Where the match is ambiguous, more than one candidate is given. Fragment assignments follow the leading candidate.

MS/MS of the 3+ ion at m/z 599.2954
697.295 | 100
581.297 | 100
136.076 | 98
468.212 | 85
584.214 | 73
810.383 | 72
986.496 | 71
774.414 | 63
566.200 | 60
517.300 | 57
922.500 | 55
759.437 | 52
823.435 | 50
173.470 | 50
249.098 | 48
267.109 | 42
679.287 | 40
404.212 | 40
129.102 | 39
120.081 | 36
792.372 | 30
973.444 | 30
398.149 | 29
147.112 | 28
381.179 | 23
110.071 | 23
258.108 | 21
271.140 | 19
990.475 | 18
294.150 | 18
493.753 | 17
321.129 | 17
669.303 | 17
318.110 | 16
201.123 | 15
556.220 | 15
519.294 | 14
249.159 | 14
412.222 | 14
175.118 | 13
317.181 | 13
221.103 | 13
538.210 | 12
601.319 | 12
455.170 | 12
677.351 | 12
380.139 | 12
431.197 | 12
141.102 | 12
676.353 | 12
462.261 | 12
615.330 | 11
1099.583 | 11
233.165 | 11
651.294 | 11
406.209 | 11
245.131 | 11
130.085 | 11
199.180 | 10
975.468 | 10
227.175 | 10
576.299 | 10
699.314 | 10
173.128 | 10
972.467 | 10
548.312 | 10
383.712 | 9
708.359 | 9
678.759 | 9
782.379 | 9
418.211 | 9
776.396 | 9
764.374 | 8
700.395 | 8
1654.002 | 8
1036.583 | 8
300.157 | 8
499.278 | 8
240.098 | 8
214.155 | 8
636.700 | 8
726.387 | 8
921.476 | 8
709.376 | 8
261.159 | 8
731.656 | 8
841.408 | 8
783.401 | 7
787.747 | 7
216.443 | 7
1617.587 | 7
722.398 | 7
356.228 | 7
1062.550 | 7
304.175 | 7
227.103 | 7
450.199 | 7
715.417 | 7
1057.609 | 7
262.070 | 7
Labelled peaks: 147.11: y1; 294.15: y2; 381.18: y3; 468.21: y4; 581.30: y5; 823.44: y6; 412.22: y6^2; 986.50: y7; 493.75: y7^2; 1099.58: y8; 267.11: b2; 398.15: b3; 455.17: b4; 584.21: b5; 697.30: b6; 810.38: b7; 973.44: b8; 708.36: b11^2; 129.10: y1-H2O; 130.09: y1-NH3; 317.18: y3-CH4SO; 404.21: y4-CH4SO; 450.20: y4-H2O; 517.30: y5-CH4SO; 759.44: y6-CH4SO; 922.50: y7-CH4SO; 249.10: b2-H2O; 380.14: b3-H2O; 566.20: b5-H2O; 679.29: b6-H2O; 792.37: b7-H2O; 556.22: a5; 669.30: a6; 173.13: internal LS-CO; 199.18: internal IL-CO; 201.12: internal LS; 227.18: internal IL; 300.16: internal GEI; 318.11: internal MGE; 356.23: internal K(+114.04)L; 406.21: internal YK(+114.04); 431.20: internal MGEI; 519.29: internal LYK(+114.04); 110.07: imm H; 136.08: imm Y
Putative peptide: EHMGEILYK(+114.04)LSSM(+15.99)K
Chance of being right: 99%
Calculated mass: 1794.8644 Da; Intensity explained: 69%; Backbone bonds with an ion: 12 of 13; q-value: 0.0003; From protein: V-type proton ATPase catalytic subunit A (Atp6v1a, P50516); Residues: 572-585; Measured neutral mass: 1794.864 Da; Stretches of unproven order: E1-H2

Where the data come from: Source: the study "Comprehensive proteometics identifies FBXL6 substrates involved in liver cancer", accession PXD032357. Organism(s): Mus musculus. Sample conditions: material: liver tissue; health: normal tissue. enzyme=trypsin. The fragmentation method was HCD, and the measurements were made on Orbitrap Fusion.